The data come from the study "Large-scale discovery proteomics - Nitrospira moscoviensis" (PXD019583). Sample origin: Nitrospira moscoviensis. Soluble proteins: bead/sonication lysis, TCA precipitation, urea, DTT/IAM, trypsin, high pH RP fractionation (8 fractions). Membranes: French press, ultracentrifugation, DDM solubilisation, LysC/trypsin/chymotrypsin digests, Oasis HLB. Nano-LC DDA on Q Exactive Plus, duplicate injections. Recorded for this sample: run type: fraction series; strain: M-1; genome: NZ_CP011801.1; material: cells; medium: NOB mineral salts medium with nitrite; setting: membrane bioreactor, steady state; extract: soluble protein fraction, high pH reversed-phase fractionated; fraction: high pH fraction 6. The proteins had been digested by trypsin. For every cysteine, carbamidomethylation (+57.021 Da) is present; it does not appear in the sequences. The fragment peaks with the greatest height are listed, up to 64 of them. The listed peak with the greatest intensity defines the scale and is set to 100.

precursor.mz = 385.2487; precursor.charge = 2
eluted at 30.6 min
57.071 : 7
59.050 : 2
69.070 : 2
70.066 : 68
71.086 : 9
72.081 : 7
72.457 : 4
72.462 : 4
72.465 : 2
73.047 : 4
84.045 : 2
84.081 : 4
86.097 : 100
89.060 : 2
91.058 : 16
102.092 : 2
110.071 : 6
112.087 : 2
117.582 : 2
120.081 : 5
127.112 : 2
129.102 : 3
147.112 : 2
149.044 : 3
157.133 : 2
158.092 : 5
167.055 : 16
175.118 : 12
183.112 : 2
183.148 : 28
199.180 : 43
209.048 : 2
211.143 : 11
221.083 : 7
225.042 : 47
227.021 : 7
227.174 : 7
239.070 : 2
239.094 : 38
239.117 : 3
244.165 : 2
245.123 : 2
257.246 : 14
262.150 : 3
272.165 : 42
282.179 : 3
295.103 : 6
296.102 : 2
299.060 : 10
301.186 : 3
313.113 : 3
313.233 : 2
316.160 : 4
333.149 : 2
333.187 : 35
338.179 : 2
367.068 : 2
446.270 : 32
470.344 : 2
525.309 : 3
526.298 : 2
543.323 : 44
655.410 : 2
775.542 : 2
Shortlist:
1) LIPIASR [about even]
2) LLPLASR [less likely]
Leucine and isoleucine cannot be told apart here.
Marked peaks (first sequence): 86.097 L/I immonium | 70.066 P immonium | 543.323 y5 | 199.180 a2 | 272.165 y5(2+) | 333.187 y3 | 446.270 y4 | 183.148 int. IP-28 | 175.118 y1 | 211.143 int. IP | 227.174 b2 | 158.092 y1-17 | 316.160 y3-17 | 282.179 int. PIA | 525.309 y5-18 | 262.150 y2 | 526.298 y5-17 | 112.087 R-17 immonium | 245.123 y2-17